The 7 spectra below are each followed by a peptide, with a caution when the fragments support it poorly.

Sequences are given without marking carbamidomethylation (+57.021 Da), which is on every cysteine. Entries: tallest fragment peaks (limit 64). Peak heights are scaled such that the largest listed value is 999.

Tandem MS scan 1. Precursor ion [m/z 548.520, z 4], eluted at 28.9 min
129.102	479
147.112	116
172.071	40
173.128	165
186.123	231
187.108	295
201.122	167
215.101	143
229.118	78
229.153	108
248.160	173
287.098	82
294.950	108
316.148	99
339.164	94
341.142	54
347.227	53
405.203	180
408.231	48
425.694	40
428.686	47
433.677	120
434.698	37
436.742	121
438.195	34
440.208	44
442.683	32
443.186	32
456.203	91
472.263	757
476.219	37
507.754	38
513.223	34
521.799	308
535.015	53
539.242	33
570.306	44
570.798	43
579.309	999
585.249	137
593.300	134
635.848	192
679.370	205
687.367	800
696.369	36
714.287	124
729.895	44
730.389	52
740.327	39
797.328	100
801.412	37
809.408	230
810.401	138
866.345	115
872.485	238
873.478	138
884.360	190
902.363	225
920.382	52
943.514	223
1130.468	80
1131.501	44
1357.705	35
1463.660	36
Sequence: ESKEEETSIDVAGKPNEVTK at M+1 (good)
Modified residues: none
Calculated monoisotopic mass: 2189.0699 Da
From protein: Monocarboxylate transporter 1 (SLC16A1, P53985)
Fragment annotation: 129.10 = y1-H2O, 147.11 = y1, 173.13 = internal SI-CO, 186.12 = internal GK, 187.11 = internal DV-CO, 201.12 = internal SI, 215.10 = internal DV, 229.12 = internal ID, 248.16 = y2, 316.15 = internal SID, 341.14 = internal PNE, 347.23 = y3, 408.23 = y7^2, 436.74 = y8^2, 456.20 = b4-H2O, 472.26 = y9^2, 521.80 = y10^2, 570.31 = y11-H2O^2, 570.80 = y11-NH3^2, 579.31 = y11^2, 585.25 = b5-H2O, 635.85 = y12^2, 679.37 = y13^2, 687.37 = y6, 714.29 = b6-H2O, 729.90 = y14^2, 872.49 = y8, 902.36 = b8-H2O, 920.38 = b8, 943.51 = y9, 1130.47 = b10-H2O, 1357.71 = y13

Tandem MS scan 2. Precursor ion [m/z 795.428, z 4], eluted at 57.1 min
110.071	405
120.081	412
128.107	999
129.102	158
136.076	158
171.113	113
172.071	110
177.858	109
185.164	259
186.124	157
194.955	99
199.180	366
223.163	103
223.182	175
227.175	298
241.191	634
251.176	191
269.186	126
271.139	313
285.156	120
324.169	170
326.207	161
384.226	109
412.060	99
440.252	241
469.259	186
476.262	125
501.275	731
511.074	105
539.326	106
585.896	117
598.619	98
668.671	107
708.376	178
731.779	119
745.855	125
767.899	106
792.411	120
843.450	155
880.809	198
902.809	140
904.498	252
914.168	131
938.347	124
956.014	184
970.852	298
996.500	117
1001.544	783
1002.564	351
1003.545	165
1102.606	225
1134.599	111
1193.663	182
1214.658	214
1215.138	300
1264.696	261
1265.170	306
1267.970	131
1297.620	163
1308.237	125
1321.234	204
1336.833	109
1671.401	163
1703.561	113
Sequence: [Acetyl]-LLGNVLVCVLAHHFGKEFTPPVQAAYQK (good)
Modified residues: acetylation on the N-terminus
Calculated monoisotopic mass: 3177.6797 Da
From protein: Hemoglobin subunit beta (HBB, P68871)
Fragment annotation: 110.07 = Imm-H, 120.08 = Imm-F, 128.11 = a1, 129.10 = y1-H2O, 136.08 = Imm-Y, 171.11 = internal LG, 172.07 = internal GN, 186.12 = internal GK, 241.19 = a2, 251.18 = b2-H2O, 269.19 = b2, 271.14 = internal GNV, 285.16 = internal LGN, 326.21 = b3, 384.23 = internal LGNV, 440.25 = b4, 501.28 = y9^2, 539.33 = b5, 708.38 = y6, 880.81 = y23^3, 904.50 = y8, 970.85 = y26^3, 1001.54 = y9, 1102.61 = y10, 1134.60 = y20^2

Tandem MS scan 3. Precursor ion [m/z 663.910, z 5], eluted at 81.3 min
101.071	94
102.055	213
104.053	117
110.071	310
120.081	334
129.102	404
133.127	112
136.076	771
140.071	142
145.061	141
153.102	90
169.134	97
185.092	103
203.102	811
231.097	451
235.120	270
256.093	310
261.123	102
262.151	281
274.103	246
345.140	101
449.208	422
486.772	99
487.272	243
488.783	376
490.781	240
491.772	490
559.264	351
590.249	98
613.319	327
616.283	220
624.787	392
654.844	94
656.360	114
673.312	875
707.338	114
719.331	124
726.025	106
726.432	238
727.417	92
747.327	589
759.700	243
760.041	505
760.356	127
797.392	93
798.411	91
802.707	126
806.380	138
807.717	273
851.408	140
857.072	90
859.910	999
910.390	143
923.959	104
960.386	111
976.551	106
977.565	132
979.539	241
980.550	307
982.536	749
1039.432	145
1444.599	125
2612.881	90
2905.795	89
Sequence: GSRPMSMYETGSGQKPYLPMGEASRPEESR (good)
Modified residues: none
Calculated monoisotopic mass: 3314.5118 Da
From protein: ARF GTPase-activating protein GIT2 (GIT2, Q14161)
Fragment annotation: 101.07 = Imm-Q, 102.06 = Imm-E, 104.05 = Imm-M, 136.08 = Imm-Y, 145.06 = b2, 262.15 = y2, 345.14 = internal GEAS, 449.21 = y12^3, 559.26 = y10^2, 590.25 = b11-H2O^2, 616.28 = b6, 624.79 = y11^2, 673.31 = y12^2, 719.33 = a7, 726.03 = y20^3, 747.33 = b7, 759.70 = y21^3, 760.04 = y21^3 M+1, 802.71 = y22^3, 851.41 = y15-NH3^2, 857.07 = y23^3, 859.91 = y15^2, 910.39 = b8, 923.96 = y16^2, 1039.43 = b9

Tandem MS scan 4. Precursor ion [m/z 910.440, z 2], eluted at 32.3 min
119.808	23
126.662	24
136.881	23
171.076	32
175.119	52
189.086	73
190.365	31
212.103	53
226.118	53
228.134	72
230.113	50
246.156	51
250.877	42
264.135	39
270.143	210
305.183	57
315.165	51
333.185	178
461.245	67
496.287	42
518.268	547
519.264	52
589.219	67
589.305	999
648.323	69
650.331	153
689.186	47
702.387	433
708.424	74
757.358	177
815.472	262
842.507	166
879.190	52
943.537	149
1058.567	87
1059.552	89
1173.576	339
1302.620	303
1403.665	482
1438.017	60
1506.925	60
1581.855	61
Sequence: TSVQ[Deamidated]TEDDQLIAGQSAR (fair); else TSVQTEDDQLIAGQSAR at M+1 (speculative)
Fragment annotation, taking the likeliest candidate: 171.08 = b2-H2O, 175.12 = y1, 189.09 = b2, 246.16 = y2, 270.14 = b3-H2O, 333.19 = y3, 461.25 = y4, 518.27 = y5, 589.31 = y6, 702.39 = y7, 815.47 = y8, 943.54 = y9, 1058.57 = y10, 1173.58 = y11, 1403.67 = y13

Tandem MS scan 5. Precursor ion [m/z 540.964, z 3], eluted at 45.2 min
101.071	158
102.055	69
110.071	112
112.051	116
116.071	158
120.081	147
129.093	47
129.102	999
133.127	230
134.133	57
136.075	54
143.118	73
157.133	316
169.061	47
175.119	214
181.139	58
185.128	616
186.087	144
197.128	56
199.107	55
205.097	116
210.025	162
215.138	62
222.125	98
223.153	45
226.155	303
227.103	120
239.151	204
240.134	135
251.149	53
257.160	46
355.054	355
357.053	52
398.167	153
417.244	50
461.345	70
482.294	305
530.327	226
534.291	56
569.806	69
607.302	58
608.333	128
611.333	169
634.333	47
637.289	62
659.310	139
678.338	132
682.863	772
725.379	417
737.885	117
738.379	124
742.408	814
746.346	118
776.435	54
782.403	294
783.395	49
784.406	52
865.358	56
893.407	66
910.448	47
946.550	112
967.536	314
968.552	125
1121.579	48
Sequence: KQPEGNPKPDIIER (firm)
Modified residues: none
Calculated monoisotopic mass: 1619.8631 Da
From protein: Protocadherin Fat 4 (FAT4, Q6V0I7)
Fragment annotation: 101.07 = Imm-Q, 102.06 = Imm-E, 175.12 = y1, 239.15 = b2-H2O, 240.13 = b2-NH3, 257.16 = b2, 398.17 = internal PEGN, 417.24 = y3, 530.33 = y4, 569.81 = y10^2, 634.33 = y11^2, 637.29 = b6-NH3, 682.86 = y12^2, 725.38 = y6-NH3, 737.89 = y13-H2O^2, 738.38 = y13-NH3^2, 742.41 = y6

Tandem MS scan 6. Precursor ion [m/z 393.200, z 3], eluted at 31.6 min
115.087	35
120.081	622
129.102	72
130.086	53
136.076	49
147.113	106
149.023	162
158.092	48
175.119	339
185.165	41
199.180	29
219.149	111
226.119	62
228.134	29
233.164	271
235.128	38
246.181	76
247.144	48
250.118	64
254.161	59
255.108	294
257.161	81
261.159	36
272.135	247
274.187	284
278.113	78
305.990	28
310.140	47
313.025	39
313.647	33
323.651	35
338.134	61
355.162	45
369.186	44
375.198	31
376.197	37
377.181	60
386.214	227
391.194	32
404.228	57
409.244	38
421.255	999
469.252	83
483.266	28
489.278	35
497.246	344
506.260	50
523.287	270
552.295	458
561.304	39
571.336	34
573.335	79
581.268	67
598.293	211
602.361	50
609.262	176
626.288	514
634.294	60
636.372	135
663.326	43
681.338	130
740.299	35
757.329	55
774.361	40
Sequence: DRPQEMFVR (good)
Modified residues: none
Calculated monoisotopic mass: 1176.5710 Da
From protein: Transmembrane protein 186 (TMEM186, Q96B77)
Fragment annotation: 120.08 = Imm-F, 158.09 = y1-NH3, 175.12 = y1, 219.15 = internal FV-CO, 226.12 = internal PQ, 247.14 = internal FV, 254.16 = internal RP, 255.11 = b2-NH3, 257.16 = y2-NH3, 272.14 = b2, 274.19 = y2, 313.65 = b5^2, 355.16 = internal PQE, 369.19 = b3, 404.23 = y3-NH3, 421.26 = y3, 469.25 = a4, 497.25 = b4, 552.30 = y4, 598.29 = a5, 609.26 = b5-NH3, 626.29 = b5, 663.33 = y5-H2O, 681.34 = y5, 740.30 = b6-NH3, 757.33 = b6

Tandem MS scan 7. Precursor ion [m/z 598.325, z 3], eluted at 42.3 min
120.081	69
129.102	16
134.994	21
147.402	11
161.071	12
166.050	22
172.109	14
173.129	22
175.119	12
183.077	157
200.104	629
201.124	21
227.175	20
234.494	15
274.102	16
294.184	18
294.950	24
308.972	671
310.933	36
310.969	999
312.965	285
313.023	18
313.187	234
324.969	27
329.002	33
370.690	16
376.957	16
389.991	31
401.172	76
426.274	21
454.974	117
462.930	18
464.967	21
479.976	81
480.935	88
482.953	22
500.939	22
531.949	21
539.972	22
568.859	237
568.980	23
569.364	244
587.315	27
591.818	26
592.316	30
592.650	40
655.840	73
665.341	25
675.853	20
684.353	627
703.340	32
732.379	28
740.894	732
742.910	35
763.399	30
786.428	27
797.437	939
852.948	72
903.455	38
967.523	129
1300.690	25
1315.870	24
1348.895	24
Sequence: AQILGGANTPYEKGVFK (good)
Modified residues: none
Calculated monoisotopic mass: 1791.9519 Da
From protein: Ubiquitin-conjugating enzyme E2 T (UBE2T, Q9NPD8)
Fragment annotation: 120.08 = Imm-F, 129.10 = y1-H2O, 172.11 = a2, 183.08 = b2-NH3, 200.10 = b2, 227.18 = internal IL, 294.18 = y2, 313.19 = b3, 426.27 = b4, 591.82 = y10^2, 592.32 = precursor-H2O^3, 592.65 = precursor-NH3^3, 655.84 = y12^2, 684.35 = y13^2, 732.38 = y14-NH3^2, 740.89 = y14^2, 797.44 = y15^2, 852.95 = y16-NH3^2, 967.52 = y8

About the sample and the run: Sample from Homo sapiens. Digestion was done with trypsin. Fragmentation mode: HCD.